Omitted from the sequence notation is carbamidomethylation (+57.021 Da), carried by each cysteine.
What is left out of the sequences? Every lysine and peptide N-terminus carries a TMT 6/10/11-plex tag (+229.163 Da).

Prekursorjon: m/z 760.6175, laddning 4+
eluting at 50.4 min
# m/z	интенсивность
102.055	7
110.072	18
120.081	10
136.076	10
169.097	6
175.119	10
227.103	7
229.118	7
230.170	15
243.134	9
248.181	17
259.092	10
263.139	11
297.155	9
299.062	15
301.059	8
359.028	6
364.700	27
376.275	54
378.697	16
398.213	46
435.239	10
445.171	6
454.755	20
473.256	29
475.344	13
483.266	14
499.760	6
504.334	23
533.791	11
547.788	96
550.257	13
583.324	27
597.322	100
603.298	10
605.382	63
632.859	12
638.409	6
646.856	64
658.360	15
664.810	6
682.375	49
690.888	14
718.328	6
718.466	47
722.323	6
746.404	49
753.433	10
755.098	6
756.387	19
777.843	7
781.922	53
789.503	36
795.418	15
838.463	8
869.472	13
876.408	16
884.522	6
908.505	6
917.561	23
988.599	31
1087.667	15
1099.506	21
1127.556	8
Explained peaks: 102.06: E immonium; 110.07: H immonium; 120.08: F immonium; 175.12: y1; 230.17: whole tag; 473.26: b2; 550.26: y8²⁺; 603.30: y4; 664.81: y11²⁺; 718.33: y5; 722.32: y12²⁺; 756.39: b4; 777.84: y13-NH3²⁺; 869.47: b5; 1099.51: y8; 1127.56: b7
Hits:
#1 ENPWLEEVELQDSAAPFHDWNQR [90%]
Calculated mass: 3038.4362 Da
Precursor mass error: +1.6 ppm
Matched intensity: 15%
Bond coverage: 10 of 22
Protein: DUF3536 domain-containing protein (DQK91_14060, A0A6P1ZH06)
Position in protein: 17-39
Taxon: Oceanidesulfovibrio marinus
Stretches of unproven order: E1-N2, P3-W4, V8-Q11, S13-A15, P16-H18, W20-Q22
Probably co-isolated: EEVAHIGEVVAQAITQK (3+, m/z 760.77): 376.28: y1; 504.33: y2; 605.38: y3; 658.36: b4; 718.47: y4; 789.50: y5; 795.42: b5; 908.51: b6; 917.56: y6; 988.60: y7; 1087.67: y8

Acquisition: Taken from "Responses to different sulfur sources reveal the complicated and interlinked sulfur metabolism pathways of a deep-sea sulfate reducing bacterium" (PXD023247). Biological source: Oceanidesulfovibrio marinus. Experimental condition: run type: fraction series; strain: CS1; material: cells. Protein cleavage by trypsin. Instrument: Q Exactive Plus (fragmentation by HCD).